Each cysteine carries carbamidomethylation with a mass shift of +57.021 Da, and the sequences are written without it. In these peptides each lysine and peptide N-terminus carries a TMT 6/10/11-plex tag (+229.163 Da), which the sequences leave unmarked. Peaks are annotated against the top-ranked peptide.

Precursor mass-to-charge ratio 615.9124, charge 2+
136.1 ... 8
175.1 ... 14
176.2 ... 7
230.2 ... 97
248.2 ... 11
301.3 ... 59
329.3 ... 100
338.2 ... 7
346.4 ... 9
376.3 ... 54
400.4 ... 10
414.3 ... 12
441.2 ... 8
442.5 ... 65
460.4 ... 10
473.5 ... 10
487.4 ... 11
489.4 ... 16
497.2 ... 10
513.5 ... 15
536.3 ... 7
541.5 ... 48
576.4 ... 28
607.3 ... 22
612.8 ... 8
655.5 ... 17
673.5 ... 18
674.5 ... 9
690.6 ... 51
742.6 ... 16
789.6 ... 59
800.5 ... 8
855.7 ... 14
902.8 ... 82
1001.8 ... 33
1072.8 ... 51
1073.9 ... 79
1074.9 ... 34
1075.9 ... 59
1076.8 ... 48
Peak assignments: b1 329.3, y6 902.8, b2 442.5, y5 789.6, a1 301.3, y1 376.3, y4 690.6, b3 541.5, y3 576.4, precursor-H2O^2 607.3, y4-NH3 673.5, b4 655.5, y2 489.4, b5 742.6, a3 513.5, b6 855.7, a2 414.3, y4-NH3 13C 674.5
Assignment: VIVNSLK [firm]
Modifications: only the fixed ones | Formula: C51[13C]8H105N11[15N]2O14 | Precursor mass error: -0.9 ppm | Share of listed intensity explained: 56% | Backbone bonds with an ion: 6 of 6 | Protein: Acid ceramidase (ASAH1, Q13510) | Organism: Homo sapiens

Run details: In terms of species, the sample is from Homo sapiens. Digestion: trypsin. Instrument used: Orbitrap Fusion. Fragmentation used: HCD. Fragments were measured at unit resolution, so match them within 0.5 m/z.